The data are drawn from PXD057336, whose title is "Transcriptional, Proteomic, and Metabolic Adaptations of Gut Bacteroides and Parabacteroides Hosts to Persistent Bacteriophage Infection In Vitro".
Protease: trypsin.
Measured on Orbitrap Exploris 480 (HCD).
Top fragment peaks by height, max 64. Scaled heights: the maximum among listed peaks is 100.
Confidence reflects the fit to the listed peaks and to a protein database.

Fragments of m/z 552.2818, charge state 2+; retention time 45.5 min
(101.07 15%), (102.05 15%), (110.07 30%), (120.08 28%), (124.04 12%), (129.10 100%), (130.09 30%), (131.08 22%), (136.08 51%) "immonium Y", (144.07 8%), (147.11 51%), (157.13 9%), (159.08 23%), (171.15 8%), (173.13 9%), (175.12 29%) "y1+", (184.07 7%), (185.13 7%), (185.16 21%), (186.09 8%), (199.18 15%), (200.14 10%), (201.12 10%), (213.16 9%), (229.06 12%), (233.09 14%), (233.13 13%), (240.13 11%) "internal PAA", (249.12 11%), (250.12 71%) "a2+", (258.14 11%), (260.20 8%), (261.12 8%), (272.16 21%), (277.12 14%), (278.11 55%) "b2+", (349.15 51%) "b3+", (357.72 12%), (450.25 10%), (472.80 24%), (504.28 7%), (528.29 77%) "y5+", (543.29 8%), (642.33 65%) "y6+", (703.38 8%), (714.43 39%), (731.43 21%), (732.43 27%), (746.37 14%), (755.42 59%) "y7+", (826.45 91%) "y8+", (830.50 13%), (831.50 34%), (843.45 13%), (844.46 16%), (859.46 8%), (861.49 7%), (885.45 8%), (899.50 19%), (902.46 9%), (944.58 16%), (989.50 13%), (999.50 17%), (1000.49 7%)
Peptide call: NYALNPAANR (confidence 0.99)
Mods: none
Calculated mass: 1102.5520 Da
Error: -2.6 ppm
Intensity explained: 38%
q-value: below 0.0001
Measured neutral mass: 1102.549 Da
Order not fixed by the main ion series: N1-Y2, P6-N9